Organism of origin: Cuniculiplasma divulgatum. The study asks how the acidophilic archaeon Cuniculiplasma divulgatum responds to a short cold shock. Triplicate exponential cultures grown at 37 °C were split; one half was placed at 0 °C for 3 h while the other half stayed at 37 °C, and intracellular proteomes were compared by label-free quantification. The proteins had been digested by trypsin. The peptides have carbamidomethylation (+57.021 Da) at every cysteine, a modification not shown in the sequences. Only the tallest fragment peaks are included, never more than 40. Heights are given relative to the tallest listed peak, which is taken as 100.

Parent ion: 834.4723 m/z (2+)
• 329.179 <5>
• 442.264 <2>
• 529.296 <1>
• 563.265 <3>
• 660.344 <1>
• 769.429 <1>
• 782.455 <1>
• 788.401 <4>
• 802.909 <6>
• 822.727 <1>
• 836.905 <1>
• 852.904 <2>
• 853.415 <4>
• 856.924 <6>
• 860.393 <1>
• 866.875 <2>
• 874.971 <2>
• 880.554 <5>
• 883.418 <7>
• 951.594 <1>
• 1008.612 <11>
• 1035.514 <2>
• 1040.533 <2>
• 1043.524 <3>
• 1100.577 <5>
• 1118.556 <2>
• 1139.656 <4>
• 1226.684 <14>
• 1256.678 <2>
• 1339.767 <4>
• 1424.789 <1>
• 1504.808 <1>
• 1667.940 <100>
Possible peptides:
1. SLQISMGAPVIIDVPK (prob. 90%)
Formula: C75H130N18O22S; Theoretical neutral mass: 1666.9328 Da; Error: -1.6 ppm; Explained intensity: 75%; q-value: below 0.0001; Source protein: DNA-directed RNA polymerase subunit K (CPM_0185, A0A1N5SGL9); Residues: 16-31; Species: Cuniculiplasma divulgatum; Precursor neutral mass: 1666.930 Da; Residues the ladder does not order: S1-Q3, P9-V14, P15-K16
Fragment matches:
• 329.179 <5> = b3
• 442.264 <2> = b4
• 529.296 <1> = b5
• 563.265 <3> = unknown
• 660.344 <1> = b6
• 769.429 <1> = unknown
• 782.455 <1> = y15-NH3++
• 788.401 <4> = b8
• 802.909 <6> = unknown
• 822.727 <1> = unknown
• 836.905 <1> = unknown
• 852.904 <2> = unknown
• 853.415 <4> = unknown
• 856.924 <6> = unknown
• 860.393 <1> = unknown
• 866.875 <2> = unknown
• 874.971 <2> = unknown
• 880.554 <5> = y8
• 883.418 <7> = unknown
• 951.594 <1> = y9
• 1008.612 <11> = y10
• 1035.514 <2> = unknown
• 1040.533 <2> = unknown
• 1043.524 <3> = unknown
• 1100.577 <5> = unknown
• 1118.556 <2> = unknown
• 1139.656 <4> = y11
• 1226.684 <14> = y12
• 1256.678 <2> = unknown
• 1339.767 <4> = y13
• 1424.789 <1> = b14
• 1504.808 <1> = b15-NH3
• 1667.940 <100> = precursor